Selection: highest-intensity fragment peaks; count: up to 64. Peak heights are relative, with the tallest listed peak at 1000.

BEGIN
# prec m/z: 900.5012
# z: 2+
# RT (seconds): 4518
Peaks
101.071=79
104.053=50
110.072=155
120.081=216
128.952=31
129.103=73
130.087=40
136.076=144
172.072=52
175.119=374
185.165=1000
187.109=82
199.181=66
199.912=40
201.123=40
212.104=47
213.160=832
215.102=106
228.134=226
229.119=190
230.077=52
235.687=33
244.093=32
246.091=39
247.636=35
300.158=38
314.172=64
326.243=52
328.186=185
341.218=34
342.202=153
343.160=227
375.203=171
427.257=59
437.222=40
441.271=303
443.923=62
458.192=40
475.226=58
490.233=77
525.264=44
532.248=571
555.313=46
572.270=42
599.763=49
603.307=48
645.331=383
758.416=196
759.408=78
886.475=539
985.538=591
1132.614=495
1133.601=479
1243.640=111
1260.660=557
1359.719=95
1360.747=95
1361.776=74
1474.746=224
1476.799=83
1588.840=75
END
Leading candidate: VIIDVQFVQLLGGNER, 90%
Modified residues: none
Elemental formula: C81H134N22O24
Calculated mass: 1798.9941 Da
Precursor error: -3.5 ppm
Share of listed intensity explained: 76%
Cleavages seen: 12 of 15
From protein: Single-stranded DNA-binding protein (ssb, A0A5C0R971)
Protein positions: 95-110
Measured neutral mass: 1798.988 Da
Annotation:
Q immonium 101.071
F immonium 120.081
internal GN 172.072
y1 175.119
a2 185.165
internal DV-28 187.109
internal ID-28 201.123
b2 213.160
internal DV 215.102
internal VQ 228.134
internal ID 229.119
internal NE 244.093
b3 326.243
internal IDV 328.186
internal VQL 341.218
internal IID 342.202
internal DVQ 343.160
internal VQF 375.203
b4 441.271
y4 475.226
internal DVQF 490.233
y5 532.248
y6 645.331
y7 758.416
y8 886.475
y9 985.538
y10 1132.614
y11-17 1243.640
y11 1260.660

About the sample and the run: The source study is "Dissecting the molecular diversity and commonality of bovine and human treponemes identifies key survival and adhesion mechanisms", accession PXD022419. Experimental condition: material: cell pellet. The sample was digested using trypsin. Spectra were acquired on Q Exactive.